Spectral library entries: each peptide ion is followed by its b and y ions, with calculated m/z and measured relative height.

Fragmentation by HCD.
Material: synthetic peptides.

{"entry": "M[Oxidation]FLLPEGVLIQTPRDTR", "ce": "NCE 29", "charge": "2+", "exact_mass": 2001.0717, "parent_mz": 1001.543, "mz": [276.167,295.111,408.195,628.359,741.407,1481.807,1726.920], "intensity": [100.0,11.1,33.3,22.2,22.2,22.2,33.3], "ann": ["y2","b2","b3","y11 2+","y13 2+","y13","b15"]}

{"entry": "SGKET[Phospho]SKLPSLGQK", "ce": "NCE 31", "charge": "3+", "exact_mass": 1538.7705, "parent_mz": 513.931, "mz": [145.061,147.113,273.156,275.171,315.184,332.193,371.727,399.673,402.198,445.277,456.215,479.290,532.309,583.212,604.800,629.362,670.244,698.366,726.877,742.446,798.339,911.423], "intensity": [3.0,13.0,3.0,3.0,35.0,8.0,3.0,5.0,6.0,8.0,9.0,2.0,17.0,2.0,2.0,100.0,1.0,6.0,2.0,16.0,11.0,2.0], "ann": ["b2","y1","b3","y2","y6 2+","y3","y7 2+","b7 2+","b4","y4","b8 2+","y9 2+","y5","b5","b11 2+","y6","b6","y12 2+","y13 2+","y7","b7","b8"]}

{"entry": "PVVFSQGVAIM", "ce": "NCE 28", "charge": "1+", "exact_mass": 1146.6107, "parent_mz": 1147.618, "mz": [197.128,263.142,296.197,334.180,443.265,490.269,530.297,618.328,658.356,705.360,715.377,814.446,852.428,885.483,951.497,998.567], "intensity": [25.0,3.0,56.0,4.0,42.0,2.0,27.0,27.0,41.0,7.0,58.0,68.0,3.0,100.0,1.0,40.0], "ann": ["b2","y2","b3","y3","b4","y5","b5","y6","b6","y7","b7","b8","y8","b9","y9","b10"]}

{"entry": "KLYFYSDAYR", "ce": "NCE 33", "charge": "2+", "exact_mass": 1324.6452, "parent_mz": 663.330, "mz": [175.119,242.186,338.182,405.250,409.219,524.246,552.318,611.278,715.381,774.342,917.440,921.410,988.477,1084.473,1197.557], "intensity": [16.0,12.0,2.0,10.0,31.0,4.0,5.0,21.0,2.0,39.0,3.0,51.0,1.0,100.0,41.0], "ann": ["y1","b2","y2","b3","y3","y4","b4","y5","b5","y6","b7","y7","b8","y8","y9"]}

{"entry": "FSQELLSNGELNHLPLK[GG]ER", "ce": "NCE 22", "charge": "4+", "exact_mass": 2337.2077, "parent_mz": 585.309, "mz": [235.108,304.162,363.166,378.722,473.928,492.209,503.793,511.943,540.953,546.299,560.815,578.648,605.293,616.343,617.357,659.357,681.878,702.043,710.389,718.377,731.054,735.355,756.436,767.410,805.409,810.926,867.468,976.473,988.532], "intensity": [8.0,2.0,3.0,11.0,3.0,21.0,5.0,13.0,24.0,6.0,12.0,10.0,72.0,2.0,37.0,4.0,20.0,4.0,87.0,28.0,3.0,3.0,32.0,73.0,4.0,100.0,12.0,2.0,2.0], "ann": ["b2","y2","b3","y5 2+","y11 3+","b4","y7 2+","y12 3+","y13 3+","y3","y8 2+","y14 3+","b5","y15 3+","y9 2+","y16 3+","y10 2+","y17 3+","y11 2+","b6","y18 3+","b13 2+","y5","y12 2+","b7","y13 2+","y14 2+","b9","y16 2+"]}

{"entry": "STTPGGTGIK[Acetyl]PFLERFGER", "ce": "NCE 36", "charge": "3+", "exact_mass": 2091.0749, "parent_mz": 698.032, "mz": [175.119,189.087,361.183,508.251,575.804,660.857,664.353,717.399,745.909,796.433,824.944,853.455,901.981,952.505,1150.600], "intensity": [11.0,3.0,1.0,3.0,16.0,15.0,3.0,7.0,31.0,12.0,38.0,100.0,88.0,5.0,5.0], "ann": ["y1","b2","y3","y4","y9 2+","y10 2+","y5","y11 2+","y12 2+","y13 2+","y14 2+","y15 2+","y16 2+","y17 2+","y9"]}

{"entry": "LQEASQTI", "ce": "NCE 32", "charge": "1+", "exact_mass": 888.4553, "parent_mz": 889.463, "mz": [132.102,233.150,242.150,361.208,371.193,442.230,448.240,529.262,648.320,657.320,758.368,776.378], "intensity": [9.0,12.0,100.0,7.0,70.0,30.0,5.0,14.0,3.0,8.0,11.0,2.0], "ann": ["y1","y2","b2","y3","b3","b4","y4","b5","y6","b6","b7","y7"]}

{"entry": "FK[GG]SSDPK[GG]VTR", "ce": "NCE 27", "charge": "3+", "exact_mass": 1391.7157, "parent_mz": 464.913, "mz": [175.119,276.167,357.716,375.235,390.214,415.230,477.246,502.262,509.751,617.373,623.331,679.305,714.426,829.453,1003.517], "intensity": [4.0,9.0,100.0,20.0,7.0,3.0,3.0,5.0,2.0,6.0,4.0,24.0,7.0,1.0,1.0], "ann": ["y1","y2","y5 2+","y3","b2","y6 2+","b3","y8 2+","b7 2+","y4","y9 2+","b5","y5","y6","y8"]}

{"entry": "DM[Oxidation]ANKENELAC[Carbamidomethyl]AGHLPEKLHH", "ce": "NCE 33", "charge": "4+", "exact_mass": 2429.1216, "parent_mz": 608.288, "mz": [136.078,156.077,263.070,293.136,334.107,380.709,406.220,410.169,433.552,437.251,448.150,457.231,474.690,494.926,505.780,531.232,534.291,569.809,649.825,661.667,663.357,685.343,699.681,705.287,723.360,741.885,760.410,806.407,819.330,863.428,873.494,927.949,948.373,1067.574], "intensity": [2.0,100.0,27.0,16.0,6.0,9.0,4.0,5.0,6.0,3.0,4.0,4.0,16.0,1.0,4.0,3.0,10.0,12.0,23.0,2.0,2.0,36.0,2.0,4.0,9.0,9.0,31.0,2.0,4.0,2.0,5.0,2.0,11.0,1.0], "ann": ["y3 3+","y1","b2","y2","b3","y6 2+","y3","b7 2+","y11 3+","y7 2+","b4","y12 3+","b8 2+","y13 3+","y8 2+","b9 2+","y9 2+","y10 2+","y11 2+","y17 3+","y5","y12 2+","y18 3+","b6","y19 3+","y13 2+","y6","y14 2+","b7","y15 2+","y7","y16 2+","b8","y9"]}

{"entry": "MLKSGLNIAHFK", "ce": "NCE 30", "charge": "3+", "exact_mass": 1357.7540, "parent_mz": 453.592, "mz": [147.113,216.124,245.132,251.642,294.181,308.184,365.206,372.707,373.227,421.748,431.240,450.259,460.259,493.775,502.277,517.280,533.297,606.832,615.361,630.364,729.404,744.407,842.488,857.491,899.510,928.528,986.542], "intensity": [17.0,5.0,6.0,5.0,38.0,8.0,8.0,2.0,8.0,3.0,43.0,4.0,3.0,10.0,100.0,79.0,1.0,2.0,44.0,39.0,46.0,32.0,2.0,2.0,8.0,3.0,16.0], "ann": ["y1","y3 2+","b2","y4 2+","y2","y5 2+","y6 2+","b7 2+","b3","y7 2+","y3","y8 2+","b4","y9 2+","y4","b5","b10 2+","b11 2+","y5","b6","y6","b7","y7","b8","y8","b9","y9"]}

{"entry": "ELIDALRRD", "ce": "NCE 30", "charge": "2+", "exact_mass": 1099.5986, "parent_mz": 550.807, "mz": [134.045,243.134,290.146,315.688,356.218,373.201,429.743,471.245,484.288,486.285,630.368,745.395,811.467,858.479], "intensity": [3.4,22.5,4.5,100.0,2.2,6.7,7.9,4.5,42.7,37.1,11.2,5.6,3.4,3.4], "ann": ["y1","b2","y2","y5 2+","b3","y6 2+","y7 2+","b4","b8 2+","y8 2+","y5","y6","b7","y7"]}

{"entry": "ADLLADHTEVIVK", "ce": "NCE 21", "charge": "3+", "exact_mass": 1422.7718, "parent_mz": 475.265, "mz": [147.113,187.071,246.181,300.155,413.239,470.759,506.277,562.819,619.361,676.875,688.424,1011.547], "intensity": [3.0,23.0,2.0,16.0,20.0,8.0,73.0,79.0,100.0,34.0,2.0,1.0], "ann": ["y1","b2","y2","b3","b4","y8 2+","y9 2+","y10 2+","y11 2+","y12 2+","y6","y9"]}

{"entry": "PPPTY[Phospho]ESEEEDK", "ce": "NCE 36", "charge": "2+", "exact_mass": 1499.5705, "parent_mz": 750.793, "mz": [147.113,195.113,262.140,391.182,520.225,605.213,636.243,649.268,653.740,702.266,736.300,765.286,852.318,865.342,981.360,1108.372,1110.403,1209.419,1239.445,1306.472,1354.472,1403.525], "intensity": [28.0,12.0,46.0,9.0,9.0,2.0,6.0,5.0,62.0,100.0,12.0,8.0,2.0,6.0,7.0,11.0,8.0,13.0,6.0,36.0,5.0,8.0], "ann": ["y1","b2","y2","y3","y4","y9 2+","b5","y5","y10 2+","y11 2+","y6","b6","b7","y7","b8","y8","b9","y9","b10","y10","b11","y11"]}

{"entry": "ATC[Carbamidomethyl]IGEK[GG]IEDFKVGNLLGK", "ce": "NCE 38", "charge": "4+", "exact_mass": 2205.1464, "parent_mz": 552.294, "mz": [147.113,173.092,204.134,317.218,333.123,414.769,430.302,446.207,488.303,544.345,545.816,587.656,601.367,610.338,666.880,700.435,787.949,803.401,828.530,852.470,880.981,937.523,975.599,1017.538,1090.625,1219.668,1332.752], "intensity": [33.0,33.0,83.0,38.0,16.0,19.0,12.0,3.0,36.0,11.0,15.0,5.0,84.0,23.0,20.0,100.0,11.0,4.0,20.0,9.0,21.0,5.0,17.0,4.0,15.0,22.0,12.0], "ann": ["y1","b2","y2","y3","b3","y8 2+","y4","b4","y9 2+","y5","y10 2+","y15 3+","y6","y11 2+","y12 2+","y7","y13 2+","b13 2+","y8","y14 2+","y15 2+","y16 2+","y9","y17 2+","y10","y11","y12"]}